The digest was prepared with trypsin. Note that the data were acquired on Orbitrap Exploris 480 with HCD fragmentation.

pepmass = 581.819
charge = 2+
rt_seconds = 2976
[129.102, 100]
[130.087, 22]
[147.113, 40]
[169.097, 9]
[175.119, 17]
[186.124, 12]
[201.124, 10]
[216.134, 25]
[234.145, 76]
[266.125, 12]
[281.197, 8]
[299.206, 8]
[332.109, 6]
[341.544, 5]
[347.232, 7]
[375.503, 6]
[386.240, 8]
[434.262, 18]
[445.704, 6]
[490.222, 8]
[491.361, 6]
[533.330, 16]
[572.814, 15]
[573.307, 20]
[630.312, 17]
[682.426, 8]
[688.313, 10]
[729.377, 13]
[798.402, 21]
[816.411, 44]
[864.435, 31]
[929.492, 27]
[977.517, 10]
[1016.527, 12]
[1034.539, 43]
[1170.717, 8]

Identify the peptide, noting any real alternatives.
* KGLSEDVSISK (confident)

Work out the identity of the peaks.
129.102: y1-H2O+; 130.087: y1-NH3+; 147.113: y1+; 169.097: b2-NH3+; 186.124: b2+; 201.124: LS internal; 216.134: y2-H2O+; 234.145: y2+; 281.197: b3-H2O+; 299.206: b3+; 332.109: SED internal; 347.232: y3+; 386.240: b4+; 434.262: y4+; 533.330: y5+; 572.814: p-H2O++; 573.307: p-NH3++; 630.312: b6+; 729.377: b7+; 798.402: b8-H2O+; 816.411: b8+; 864.435: y8+; 929.492: b9+; 977.517: y9+; 1016.527: b10+; 1034.539: y10+

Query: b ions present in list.
b2, b3, b4, b6, b7, b8, b9 and b10.

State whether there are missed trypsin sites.
Count: 1. Location: after K1.

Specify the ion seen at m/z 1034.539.
Peak at m/z 1034.539, assigned y10+: the last 10 residues (GLSEDVSISK), charge 1+.